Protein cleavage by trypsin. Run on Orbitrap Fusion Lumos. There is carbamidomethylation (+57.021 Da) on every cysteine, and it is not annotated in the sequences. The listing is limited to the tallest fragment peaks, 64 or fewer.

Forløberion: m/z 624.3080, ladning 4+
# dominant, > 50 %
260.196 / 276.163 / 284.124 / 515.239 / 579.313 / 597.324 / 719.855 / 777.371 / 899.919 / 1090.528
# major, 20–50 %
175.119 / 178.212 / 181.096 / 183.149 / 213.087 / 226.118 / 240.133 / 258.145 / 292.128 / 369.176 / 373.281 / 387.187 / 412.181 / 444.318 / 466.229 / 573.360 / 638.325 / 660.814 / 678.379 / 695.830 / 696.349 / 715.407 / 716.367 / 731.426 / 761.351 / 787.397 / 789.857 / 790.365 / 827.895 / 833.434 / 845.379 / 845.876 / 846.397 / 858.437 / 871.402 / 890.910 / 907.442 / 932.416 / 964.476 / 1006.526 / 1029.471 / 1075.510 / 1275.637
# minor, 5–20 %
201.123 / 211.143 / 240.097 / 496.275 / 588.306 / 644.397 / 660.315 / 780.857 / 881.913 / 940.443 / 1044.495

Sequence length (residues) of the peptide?
The peptide has 23 residues.

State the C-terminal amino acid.
Lysine (K)

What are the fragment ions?
260.196 (y2 +LK), 373.281 (y3 +L), 444.318 (y4 +A), 573.360 (y5 +E), 644.397 (y6 +A), 731.426 (y7 +S), 1090.528 (y10 +DED), 1275.637 (y12 +GK), 638.325 (y12 2+), 719.855 (y13 2+ +Y), 777.371 (y14 2+ +D), 827.895 (y15 2+ +T), 871.402 (y16 2+ +S), 899.919 (y17 2+ +G), 258.145 (b2 +EK), 387.187 (b3 +E), 597.324 (b5 +PI), 890.910 (y17-H2O 2+), 940.443 (y18-H2O 2+), 240.133 (b2-H2O), 369.176 (b3-H2O), 466.229 (b4-H2O), 579.313 (b5-H2O), 678.379 (b6-H2O), 183.149 (internal-PI-CO), 211.143 (internal-PI)

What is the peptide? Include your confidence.
EKEPIVGSTDYGKDEDSAEALLK (99%)

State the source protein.
Spectrin alpha chain, non-erythrocytic 1 (SPTAN1, Q13813), residues 908 to 930.

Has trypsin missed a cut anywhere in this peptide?
The missed-cleavage count is 2, with no cut after K2 and K13.

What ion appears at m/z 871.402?
The identity of the m/z 871.402 peak is y16 2+: the last 16 residues (STDYGKDEDSAEALLK), charge 2+.

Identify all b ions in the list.
b2, b3 and b5.